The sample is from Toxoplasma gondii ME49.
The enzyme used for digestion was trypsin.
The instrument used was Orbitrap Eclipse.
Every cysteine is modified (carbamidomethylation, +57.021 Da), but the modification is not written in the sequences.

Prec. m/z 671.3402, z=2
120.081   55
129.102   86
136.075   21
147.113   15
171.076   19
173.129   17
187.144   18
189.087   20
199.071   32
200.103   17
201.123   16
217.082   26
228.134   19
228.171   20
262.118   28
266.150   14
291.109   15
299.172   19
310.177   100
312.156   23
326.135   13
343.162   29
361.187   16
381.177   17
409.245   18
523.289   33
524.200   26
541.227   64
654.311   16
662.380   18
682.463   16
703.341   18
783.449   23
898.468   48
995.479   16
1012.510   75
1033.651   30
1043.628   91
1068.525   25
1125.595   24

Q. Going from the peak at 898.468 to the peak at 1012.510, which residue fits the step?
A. Here the gap is 114.042, a match for asparagine (N) with its residue mass of 114.043.

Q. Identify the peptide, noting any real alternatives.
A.
  ESLNDLFNVKY 99%

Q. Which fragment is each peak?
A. 310.177: y2 | 409.245: y3 | 523.289: y4 | 898.468: y7 | 1012.510: y8 | 1125.595: y9 | 217.082: b2 | 995.479: y8-NH3 | 199.071: b2-H2O | 312.156: b3-H2O | 541.227: b5-H2O | 654.311: b6-H2O | 189.087: a2 | 173.129: internal SL-CO | 201.123: internal SL | 228.134: internal LN | 228.171: internal VK | 262.118: internal FN | 343.162: internal LND | 361.187: internal FNV | 120.081: immonium F | 136.075: immonium Y

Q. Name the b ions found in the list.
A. b2.

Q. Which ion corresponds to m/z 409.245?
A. m/z 409.245 is due to y3, that is, the last 3 residues (VKY), charge 1+.

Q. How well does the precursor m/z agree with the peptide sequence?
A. Theoretical m/z = 671.3379, thus error = +3.4 ppm.